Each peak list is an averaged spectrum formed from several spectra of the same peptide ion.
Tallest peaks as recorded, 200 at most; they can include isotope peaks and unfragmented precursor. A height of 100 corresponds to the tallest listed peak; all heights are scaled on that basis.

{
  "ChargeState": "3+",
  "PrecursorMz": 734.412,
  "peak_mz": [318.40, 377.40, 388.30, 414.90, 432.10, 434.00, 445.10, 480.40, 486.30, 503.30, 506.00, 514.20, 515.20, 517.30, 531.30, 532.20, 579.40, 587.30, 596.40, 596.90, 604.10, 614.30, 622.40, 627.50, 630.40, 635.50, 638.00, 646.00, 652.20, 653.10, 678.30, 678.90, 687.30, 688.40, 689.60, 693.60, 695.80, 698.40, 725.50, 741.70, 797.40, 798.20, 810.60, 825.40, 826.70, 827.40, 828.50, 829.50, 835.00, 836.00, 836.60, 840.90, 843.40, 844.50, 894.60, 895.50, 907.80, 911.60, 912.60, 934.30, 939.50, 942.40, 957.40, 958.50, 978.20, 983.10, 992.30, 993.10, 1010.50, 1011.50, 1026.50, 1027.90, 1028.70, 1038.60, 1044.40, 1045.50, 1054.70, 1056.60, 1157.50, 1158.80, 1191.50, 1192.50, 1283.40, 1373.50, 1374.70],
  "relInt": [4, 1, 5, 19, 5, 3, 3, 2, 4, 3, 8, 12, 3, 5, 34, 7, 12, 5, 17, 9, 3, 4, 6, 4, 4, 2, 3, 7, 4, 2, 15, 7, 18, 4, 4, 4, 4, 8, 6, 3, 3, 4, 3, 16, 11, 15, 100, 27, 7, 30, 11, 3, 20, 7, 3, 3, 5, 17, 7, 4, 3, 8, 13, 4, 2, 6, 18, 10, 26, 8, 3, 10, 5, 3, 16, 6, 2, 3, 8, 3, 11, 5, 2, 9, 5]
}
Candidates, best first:
1. FAVNVPLGLVFSEPTIEGLAK (prob. 99%)
Mods: none
Calculated monoisotopic mass: 2200.2144 Da
Intensity explained: 68%
From protein: L-2-aminoadipate reductase (lys1, P40976)
Protein positions: 930-950
Labelled peaks:
y4+ 388.30
y8++ or b4-NH3+ 414.90
b4+ 432.10
b10++ 506.00
y5+ 517.30
b5+ 531.30
b5+ isotope 532.20
b11++ 579.40
y11++ 596.40
y6+ 630.40
b13-H2O++ 678.30
b13++ 687.30
b8+ 798.20
y16-NH3++ or y16-H2O++ 827.40
y8+ 828.50
y8+ isotope 829.50
y16++ 836.00
b16++ 843.40
b9+ 911.60
b9+ isotope 912.60
y9-H2O+ 939.50
y18++ 942.40
y9+ 957.40
y9+ isotope 958.50
y19++ or b19++ 992.30
b10+ 1010.50
b10+ isotope 1011.50
b20++ or y20++ 1027.90
y10+ 1044.40
y10+ isotope 1045.50
b11+ 1157.50
y11+ 1191.50
y11+ isotope 1192.50
b13+ 1373.50
b13+ isotope 1374.70

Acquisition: organism=Schizosaccharomyces pombe. The fragmentation method was CID. MS2 resolution: low (0.5 m/z tolerance).